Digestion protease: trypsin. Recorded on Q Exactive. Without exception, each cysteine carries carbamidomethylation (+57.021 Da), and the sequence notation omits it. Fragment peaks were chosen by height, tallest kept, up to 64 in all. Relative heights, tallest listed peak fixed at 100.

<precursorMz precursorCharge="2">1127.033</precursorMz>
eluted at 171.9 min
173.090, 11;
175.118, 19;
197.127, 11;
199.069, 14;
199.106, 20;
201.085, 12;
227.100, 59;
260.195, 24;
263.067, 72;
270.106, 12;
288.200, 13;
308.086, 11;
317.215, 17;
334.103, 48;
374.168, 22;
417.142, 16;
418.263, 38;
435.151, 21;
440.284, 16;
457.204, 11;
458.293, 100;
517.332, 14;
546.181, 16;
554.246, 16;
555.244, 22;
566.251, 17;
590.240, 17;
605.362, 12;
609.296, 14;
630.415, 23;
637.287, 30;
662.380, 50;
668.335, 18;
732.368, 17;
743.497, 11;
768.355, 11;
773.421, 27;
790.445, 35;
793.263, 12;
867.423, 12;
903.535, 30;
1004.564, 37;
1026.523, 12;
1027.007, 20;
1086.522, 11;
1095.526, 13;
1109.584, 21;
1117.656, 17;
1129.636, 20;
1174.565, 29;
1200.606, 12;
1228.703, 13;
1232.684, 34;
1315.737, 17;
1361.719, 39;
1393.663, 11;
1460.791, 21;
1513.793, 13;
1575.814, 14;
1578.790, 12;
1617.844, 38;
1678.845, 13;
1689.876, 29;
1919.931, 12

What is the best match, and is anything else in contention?
M[+15.9949]DATENDVEDLTIQGFPTIK - confident

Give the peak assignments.
ion	m/z
y2	260.195
y4	458.293
y5	605.362
y6	662.380
y7	790.445
y8	903.535
y9	1004.564
y10	1117.656
y11	1232.684
y12	1361.719
y13	1460.791
y14	1575.814
y15	1689.876
y17	1919.931
b2	263.067
b3	334.103
b4	435.151
b7	793.263
y4-H2O	440.284
y7-NH3	773.421
b2-CH4SO	199.069
b3-CH4SO	270.106
b4-H2O	417.142
b5-H2O	546.181
internal AT	173.090
internal PT	199.106

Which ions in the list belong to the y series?
y2, y4, y5, y6, y7, y8, y9, y10, y11, y12, y13, y14, y15 and y17.